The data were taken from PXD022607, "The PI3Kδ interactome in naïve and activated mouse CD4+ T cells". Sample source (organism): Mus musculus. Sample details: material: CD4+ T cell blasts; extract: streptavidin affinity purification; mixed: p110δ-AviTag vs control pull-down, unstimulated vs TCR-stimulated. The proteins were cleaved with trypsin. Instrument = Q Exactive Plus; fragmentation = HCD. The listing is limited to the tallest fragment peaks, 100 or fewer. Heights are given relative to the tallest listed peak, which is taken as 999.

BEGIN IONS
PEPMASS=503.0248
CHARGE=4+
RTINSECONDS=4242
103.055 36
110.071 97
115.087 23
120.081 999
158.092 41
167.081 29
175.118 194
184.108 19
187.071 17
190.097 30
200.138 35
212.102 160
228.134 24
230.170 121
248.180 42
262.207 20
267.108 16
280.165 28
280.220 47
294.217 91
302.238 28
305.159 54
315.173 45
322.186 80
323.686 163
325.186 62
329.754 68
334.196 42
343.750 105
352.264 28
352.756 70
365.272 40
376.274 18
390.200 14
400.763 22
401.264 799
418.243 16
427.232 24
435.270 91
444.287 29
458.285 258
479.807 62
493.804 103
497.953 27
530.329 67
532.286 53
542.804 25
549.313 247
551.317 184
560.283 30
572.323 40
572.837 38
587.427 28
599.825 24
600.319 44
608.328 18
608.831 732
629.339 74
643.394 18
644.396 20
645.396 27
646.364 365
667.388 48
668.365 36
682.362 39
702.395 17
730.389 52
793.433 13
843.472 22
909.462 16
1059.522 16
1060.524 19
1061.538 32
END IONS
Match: [TMT6plex]-K[TMT6plex]VN[Deamidated]NADDFPNLFR 0.95
PTMs: a TMT 6/10/11-plex tag on the N-terminus, a TMT 6/10/11-plex tag on K1 and deamidation on N3; Chemical formula: C85[13C]8H143N21[15N]2O26; Precursor error: -4.1 ppm; Explained intensity: 80%; Bond coverage: 12 of 12; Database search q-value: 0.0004; Organism: Mus musculus; Order taken from the database: none
Labelled peaks: 120.08 immonium F; 158.09 y(1)-NH3; 175.12 y(1); 184.11 internal PN-CO; 187.07 internal AD; 200.14 internal NL-CO; 212.10 internal PN; 228.13 internal NL; 230.17 whole tag; 294.22 b(1)(2+); 305.16 y(2)-NH3; 315.17 y(5)-NH3(2+); 322.19 y(2); 323.69 y(5)(2+); 325.19 internal PNL; 343.75 b(2)(2+); 401.26 b(3)(2+); 418.24 y(3)-NH3; 435.27 y(3); 458.29 b(4)(2+); 493.80 b(5)(2+); 532.29 y(4)-NH3; 542.80 b(6)-NH3(2+); 549.31 y(4); 551.32 b(6)(2+); 587.43 b(1); 599.83 b(7)-H2O(2+); 600.32 b(7)-NH3(2+); 608.83 b(7)(2+); 629.34 y(5)-NH3; 646.36 y(5); 682.36 b(8)(2+); 793.43 y(6)